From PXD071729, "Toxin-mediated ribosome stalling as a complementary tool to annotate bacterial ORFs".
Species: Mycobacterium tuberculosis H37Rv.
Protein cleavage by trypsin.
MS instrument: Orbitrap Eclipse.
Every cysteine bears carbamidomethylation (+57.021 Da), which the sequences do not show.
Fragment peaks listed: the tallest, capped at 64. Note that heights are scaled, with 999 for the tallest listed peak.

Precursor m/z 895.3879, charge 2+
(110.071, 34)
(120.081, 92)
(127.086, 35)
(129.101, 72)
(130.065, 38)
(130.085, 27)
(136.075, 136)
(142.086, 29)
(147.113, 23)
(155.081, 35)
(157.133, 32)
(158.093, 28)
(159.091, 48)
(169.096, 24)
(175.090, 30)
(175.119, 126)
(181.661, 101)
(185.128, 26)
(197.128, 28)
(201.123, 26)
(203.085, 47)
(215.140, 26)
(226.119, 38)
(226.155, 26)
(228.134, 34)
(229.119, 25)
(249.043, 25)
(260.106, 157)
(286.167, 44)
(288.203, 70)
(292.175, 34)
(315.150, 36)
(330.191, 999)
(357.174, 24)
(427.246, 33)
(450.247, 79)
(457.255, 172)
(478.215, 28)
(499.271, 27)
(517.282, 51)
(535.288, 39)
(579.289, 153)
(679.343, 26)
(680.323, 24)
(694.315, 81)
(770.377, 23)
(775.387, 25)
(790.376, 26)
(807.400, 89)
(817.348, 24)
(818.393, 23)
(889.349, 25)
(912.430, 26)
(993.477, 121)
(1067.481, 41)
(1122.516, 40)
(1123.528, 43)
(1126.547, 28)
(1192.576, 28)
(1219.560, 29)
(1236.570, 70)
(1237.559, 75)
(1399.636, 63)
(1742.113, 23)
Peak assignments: 175.119 y1 +R | 450.247 y4 +GFA | 579.289 y5 +E | 694.315 y6 +D | 807.400 y7 +L | 993.477 y8 +W | 1122.516 y9 +E | 1236.570 y10 +N | 1399.636 y11 +Y | 203.085 b2 +MA | 260.106 b3 +G | 158.093 y1-NH3 | 790.376 y7-NH3 | 175.090 a2 | 120.081 immonium F | 136.075 immonium Y | 159.091 immonium W | 1123.528 y9+i
What it could be:
1) MAGMYNEWLDEGFAR | 99%
PTMs: none | Chemical formula: C79H112N20O24S2 | Mass error: +0.7 ppm | Backbone bonds with an ion: 11 of 14 | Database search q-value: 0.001 | Organism: Mycobacterium tuberculosis | Precursor neutral mass: 1788.761 Da